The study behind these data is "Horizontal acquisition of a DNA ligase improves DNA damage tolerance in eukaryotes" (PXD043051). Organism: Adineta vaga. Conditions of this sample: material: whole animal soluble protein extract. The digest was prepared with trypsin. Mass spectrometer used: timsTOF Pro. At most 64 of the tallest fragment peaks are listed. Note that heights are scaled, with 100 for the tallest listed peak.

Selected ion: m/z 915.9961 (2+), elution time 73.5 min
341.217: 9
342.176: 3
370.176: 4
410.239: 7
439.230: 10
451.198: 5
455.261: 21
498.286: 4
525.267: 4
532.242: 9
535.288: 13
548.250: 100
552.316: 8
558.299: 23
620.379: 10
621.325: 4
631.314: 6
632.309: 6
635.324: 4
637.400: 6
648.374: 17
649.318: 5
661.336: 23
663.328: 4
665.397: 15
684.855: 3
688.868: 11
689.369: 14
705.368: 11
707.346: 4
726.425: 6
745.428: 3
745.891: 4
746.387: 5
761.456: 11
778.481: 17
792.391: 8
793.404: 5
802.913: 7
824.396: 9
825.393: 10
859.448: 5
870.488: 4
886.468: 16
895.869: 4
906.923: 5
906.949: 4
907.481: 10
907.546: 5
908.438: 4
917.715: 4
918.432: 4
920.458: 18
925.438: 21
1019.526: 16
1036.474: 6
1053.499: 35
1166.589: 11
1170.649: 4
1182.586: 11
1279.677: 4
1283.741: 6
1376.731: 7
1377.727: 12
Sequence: LLNNPLIQTYLPGSC[Carbamidomethyl]K [high]
Chemical formula: C82H135N21O24S | Mass error: +3.7 ppm | Explained intensity: 66% | Bond coverage: 12 of 15 | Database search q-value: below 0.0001 | Observed mass: 1829.978 Da
Peak identities: 548.250 = y5; 1053.499 = y9; 661.336 = y6; 455.261 = b4; 925.438 = y8; 778.481 = b7; 648.374 = b6-NH3; 665.397 = b6; 689.369 = y12++ isotope; 535.288 = b5-NH3; 1377.727 = y12 isotope; 688.868 = y12++; 1166.589 = y10; 761.456 = b7-NH3; 907.481 = prec-NH3++; 439.230 = internal LNNP; 825.393 = y7 isotope; 824.396 = y7; 341.217 = b3; 552.316 = b5; 1376.731 = y12; 802.913 = y14++; 1283.741 = b11; 637.400 = a6; 1036.474 = y9-NH3; 746.387 = y13++ isotope; 451.198 = y4; 859.448 = y15++; 1279.677 = y11; 745.891 = y13++; 1170.649 = b10; 342.176 = internal LNN